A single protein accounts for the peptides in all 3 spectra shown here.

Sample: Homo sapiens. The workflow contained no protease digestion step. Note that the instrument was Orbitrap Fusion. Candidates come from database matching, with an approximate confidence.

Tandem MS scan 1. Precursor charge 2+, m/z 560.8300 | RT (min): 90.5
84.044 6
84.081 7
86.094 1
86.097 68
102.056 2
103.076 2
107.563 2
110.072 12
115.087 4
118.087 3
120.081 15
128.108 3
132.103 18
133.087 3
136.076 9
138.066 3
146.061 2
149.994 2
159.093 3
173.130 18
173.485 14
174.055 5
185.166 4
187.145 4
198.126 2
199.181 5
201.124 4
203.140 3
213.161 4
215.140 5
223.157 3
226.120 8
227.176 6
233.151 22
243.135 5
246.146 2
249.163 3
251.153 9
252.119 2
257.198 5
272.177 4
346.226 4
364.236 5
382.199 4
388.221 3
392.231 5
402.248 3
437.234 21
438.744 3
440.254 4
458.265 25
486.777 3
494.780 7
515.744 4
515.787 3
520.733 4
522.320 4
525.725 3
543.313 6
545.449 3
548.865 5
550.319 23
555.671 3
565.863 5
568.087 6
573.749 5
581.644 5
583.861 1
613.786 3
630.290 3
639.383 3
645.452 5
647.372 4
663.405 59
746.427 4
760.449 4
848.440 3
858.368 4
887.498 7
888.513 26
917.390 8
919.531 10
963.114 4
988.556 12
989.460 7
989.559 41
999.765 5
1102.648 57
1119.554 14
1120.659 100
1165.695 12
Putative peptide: WLHLIPQTL
Match confidence: 98%
Labelled peaks:
  132.103 y1
  233.151 y2
  458.265 y4
  437.234 b3
  550.319 b4
  663.405 b5
  760.449 b6
  888.513 b7
  989.559 b8
  215.140 y2-H2O
  440.254 y4-H2O
  402.248 y7-H2O++
  486.777 b8-NH3++
  272.177 a2
  522.320 a4
  1120.659 precursor
  364.236 int LHL
  84.044 Imm-Q-NH3
  86.097 Imm-L/I
  110.072 Imm-H
  159.093 Imm-W

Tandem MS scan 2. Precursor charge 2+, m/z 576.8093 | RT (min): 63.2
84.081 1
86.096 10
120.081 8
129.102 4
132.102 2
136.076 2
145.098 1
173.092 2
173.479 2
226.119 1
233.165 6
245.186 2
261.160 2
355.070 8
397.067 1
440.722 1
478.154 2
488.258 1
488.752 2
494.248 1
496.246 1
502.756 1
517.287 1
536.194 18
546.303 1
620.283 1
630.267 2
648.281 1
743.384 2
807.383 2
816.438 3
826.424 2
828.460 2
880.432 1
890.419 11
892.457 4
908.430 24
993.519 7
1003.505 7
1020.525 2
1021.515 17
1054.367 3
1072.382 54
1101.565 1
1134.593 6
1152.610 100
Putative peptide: FLERM[+15.9949]NTLL
Match confidence: 99%
Labelled peaks:
  132.102 y1
  245.186 y2
  892.457 y7
  261.160 b2
  546.303 b4
  807.383 b6
  908.430 b7
  1021.515 b8
  828.460 y7-CH4SO
  743.384 b6-CH4SO
  890.419 b7-H2O
  1003.505 b8-H2O
  233.165 a2
  880.432 a7
  993.519 a8
  1152.610 precursor
  86.096 Imm-L/I
  120.081 Imm-F

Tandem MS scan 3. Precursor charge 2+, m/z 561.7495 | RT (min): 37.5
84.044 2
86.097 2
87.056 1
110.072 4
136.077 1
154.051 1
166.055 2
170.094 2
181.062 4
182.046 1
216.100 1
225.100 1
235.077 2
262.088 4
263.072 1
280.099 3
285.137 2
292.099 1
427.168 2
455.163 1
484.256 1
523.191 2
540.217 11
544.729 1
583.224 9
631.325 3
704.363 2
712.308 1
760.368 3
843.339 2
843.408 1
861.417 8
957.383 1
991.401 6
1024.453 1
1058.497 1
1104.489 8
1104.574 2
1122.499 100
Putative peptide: NM[+15.9949]TEFHSQI
Match confidence: 99%
Labelled peaks:
  484.256 y4
  631.325 y5
  760.368 y6
  861.417 y7
  262.088 b2
  991.401 b8
  843.408 y7-H2O
  712.308 b6-CH4SO
  87.056 a1
  1122.499 precursor
  84.044 Imm-E-H2O
  86.097 Imm-L/I
  110.072 Imm-H

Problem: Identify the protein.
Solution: Cytoplasmic dynein 1 heavy chain 1 (DYNC1H1, Q14204).